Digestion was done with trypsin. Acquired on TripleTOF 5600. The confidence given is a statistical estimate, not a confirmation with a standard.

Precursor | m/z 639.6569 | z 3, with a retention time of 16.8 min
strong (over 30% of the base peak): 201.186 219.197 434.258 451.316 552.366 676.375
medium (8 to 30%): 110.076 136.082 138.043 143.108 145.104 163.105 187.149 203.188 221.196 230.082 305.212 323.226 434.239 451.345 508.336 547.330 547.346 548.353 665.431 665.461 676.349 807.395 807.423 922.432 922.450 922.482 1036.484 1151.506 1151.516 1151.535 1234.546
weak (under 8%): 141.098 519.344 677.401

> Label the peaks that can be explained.
y1 at 451.32, y2 at 552.37, y3 at 665.46, b1 at 434.26, b2 at 547.35, b3 at 676.38, b4 at 807.42, b5 at 922.45, b6 at 1036.48, b7 at 1151.52, b8-H2O at 1234.55, a2 at 519.34, intact tag at 305.21

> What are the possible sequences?
(itraq8)-ELEMDNDTLTK(itraq8) - 0.99

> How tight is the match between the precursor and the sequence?
We calculate m/z 639.6747, so the error is -27.8 ppm.

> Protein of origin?
Peptidase M16C associated domain-containing protein (Ahy_A09g044769, A0A445BKQ6), residues 984 to 994; it is shared, with other genes numbering 1.